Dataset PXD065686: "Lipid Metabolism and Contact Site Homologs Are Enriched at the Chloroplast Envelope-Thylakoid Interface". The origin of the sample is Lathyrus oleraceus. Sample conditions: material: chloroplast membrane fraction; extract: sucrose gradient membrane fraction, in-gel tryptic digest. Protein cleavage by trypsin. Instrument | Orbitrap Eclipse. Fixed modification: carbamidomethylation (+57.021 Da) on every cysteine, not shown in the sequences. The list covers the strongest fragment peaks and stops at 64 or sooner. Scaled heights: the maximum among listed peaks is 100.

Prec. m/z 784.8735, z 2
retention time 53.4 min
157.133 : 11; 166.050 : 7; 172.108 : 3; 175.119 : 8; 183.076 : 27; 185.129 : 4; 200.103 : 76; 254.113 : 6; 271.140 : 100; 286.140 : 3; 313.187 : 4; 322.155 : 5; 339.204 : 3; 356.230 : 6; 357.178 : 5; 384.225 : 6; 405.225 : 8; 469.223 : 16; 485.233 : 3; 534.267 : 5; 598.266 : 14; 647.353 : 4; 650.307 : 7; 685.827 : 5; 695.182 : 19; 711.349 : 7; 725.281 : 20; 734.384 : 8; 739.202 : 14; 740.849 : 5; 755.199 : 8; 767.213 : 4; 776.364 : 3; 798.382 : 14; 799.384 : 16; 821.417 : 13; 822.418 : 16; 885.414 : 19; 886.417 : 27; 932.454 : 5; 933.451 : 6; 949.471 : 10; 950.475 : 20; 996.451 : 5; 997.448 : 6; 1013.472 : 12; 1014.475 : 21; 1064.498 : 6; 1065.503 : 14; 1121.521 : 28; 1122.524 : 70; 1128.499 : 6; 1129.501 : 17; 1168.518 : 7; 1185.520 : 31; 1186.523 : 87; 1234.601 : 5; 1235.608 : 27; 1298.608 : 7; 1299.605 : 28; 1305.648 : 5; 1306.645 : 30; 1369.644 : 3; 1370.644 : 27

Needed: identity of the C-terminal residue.
Residue: arginine (R).

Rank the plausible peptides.
AQALGDQSSLEFM[Oxidation]R, high, 99%

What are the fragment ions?
| m/z | ion |
|---|---|
| 172.11 | a2 |
| 175.12 | y1 |
| 183.08 | b2-NH3 |
| 200.10 | b2 |
| 254.11 | b3-NH3 |
| 271.14 | b3 |
| 286.14 | internal LGD |
| 313.19 | internal QAL |
| 322.16 | y2 |
| 356.23 | a4 |
| 357.18 | internal ALGD |
| 384.23 | b4 |
| 405.23 | y3-CH4SO |
| 469.22 | y3 |
| 534.27 | y4-CH4SO |
| 598.27 | y4 |
| 647.35 | y5-CH4SO |
| 711.35 | y5 |
| 734.38 | y6-CH4SO |
| 776.36 | parent-NH3^2 |
| 798.38 | y6 |
| 821.42 | y7-CH4SO |
| 885.41 | y7 |
| 949.47 | y8-CH4SO |
| 996.45 | y8-NH3 |
| 1013.47 | y8 |
| 1064.50 | y9-CH4SO |
| 1121.52 | y10-CH4SO |
| 1128.50 | y9 |
| 1185.52 | y10 |
| 1234.60 | y11-CH4SO |
| 1298.61 | y11 |
| 1305.65 | y12-CH4SO |
| 1369.64 | y12 |

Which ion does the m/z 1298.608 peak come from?
m/z 1298.608 is y11: the last 11 residues (LGDQSSLEFMR), charge 1+.

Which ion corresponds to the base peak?
Ion: b3. m/z: 271.140. Corresponds to the first 3 residues (AQA), charge 1+.